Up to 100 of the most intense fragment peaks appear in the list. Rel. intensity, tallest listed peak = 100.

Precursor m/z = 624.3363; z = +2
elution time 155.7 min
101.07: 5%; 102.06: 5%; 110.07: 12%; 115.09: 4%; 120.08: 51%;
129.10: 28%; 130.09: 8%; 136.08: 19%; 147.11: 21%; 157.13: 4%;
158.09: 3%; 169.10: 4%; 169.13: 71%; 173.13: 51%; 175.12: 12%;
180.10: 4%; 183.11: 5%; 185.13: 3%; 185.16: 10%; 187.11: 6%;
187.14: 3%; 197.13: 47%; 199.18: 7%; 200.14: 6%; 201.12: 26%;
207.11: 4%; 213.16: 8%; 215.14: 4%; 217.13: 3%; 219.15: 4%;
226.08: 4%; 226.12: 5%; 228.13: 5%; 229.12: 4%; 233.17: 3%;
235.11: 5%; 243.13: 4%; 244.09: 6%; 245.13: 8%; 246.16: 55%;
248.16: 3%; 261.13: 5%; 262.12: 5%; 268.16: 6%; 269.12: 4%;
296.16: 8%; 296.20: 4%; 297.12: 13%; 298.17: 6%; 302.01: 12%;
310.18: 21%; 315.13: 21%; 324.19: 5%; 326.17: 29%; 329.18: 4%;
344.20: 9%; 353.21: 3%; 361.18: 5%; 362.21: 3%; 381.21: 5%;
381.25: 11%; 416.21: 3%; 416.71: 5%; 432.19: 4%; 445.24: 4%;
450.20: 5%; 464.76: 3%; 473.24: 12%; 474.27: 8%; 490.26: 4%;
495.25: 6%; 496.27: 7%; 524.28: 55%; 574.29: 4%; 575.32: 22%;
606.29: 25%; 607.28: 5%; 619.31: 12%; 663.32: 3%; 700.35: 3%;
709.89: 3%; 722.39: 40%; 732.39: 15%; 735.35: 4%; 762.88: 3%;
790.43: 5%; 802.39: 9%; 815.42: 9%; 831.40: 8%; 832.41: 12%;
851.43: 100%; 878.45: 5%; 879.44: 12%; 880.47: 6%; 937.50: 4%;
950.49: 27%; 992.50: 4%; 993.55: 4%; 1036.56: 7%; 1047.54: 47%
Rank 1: SLPVEFTIDAR [99%]
Mods: none
Precursor mass error: +1.8 ppm
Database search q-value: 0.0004
Protein's organism: Homo sapiens
Neutral mass: 1246.658 Da
Peptide ends: one end was not made by the enzyme
Stretches of unproven order: S1-L2
Fragment ions: 102.06: E immonium, 120.08: F immonium, 158.09: y(1)-NH3, 169.13: int(PV-CO), 173.13: a(2), 175.12: y(1), 183.11: b(2)-H2O, 187.14: int(TI-CO), 197.13: int(PV), 201.12: b(2), 215.14: int(TI), 229.12: int(VE), 246.16: y(2), 298.17: b(3), 326.17: int(PVE), 344.20: int(FTI-H2O), 361.18: y(3), 362.21: int(FTI), 473.24: int(PVEF), 474.27: y(4), 524.28: y(9)(2+), 574.29: int(PVEFT), 575.32: y(5), 722.39: y(6), 851.43: y(7), 950.49: y(8), 1047.54: y(9)

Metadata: Sample origin: Homo sapiens. SDS lysis, bead homogenisation, SP3 clean-up, trypsin/LysC digestion, StageTips; pooled peptide reference; nanoLC C18 200-min gradient; Q Exactive HF-X Top20 DDA (reference) or Orbitrap Fusion (individual samples); label-free. Protein digestion was performed with trypsin. Frag. method: HCD.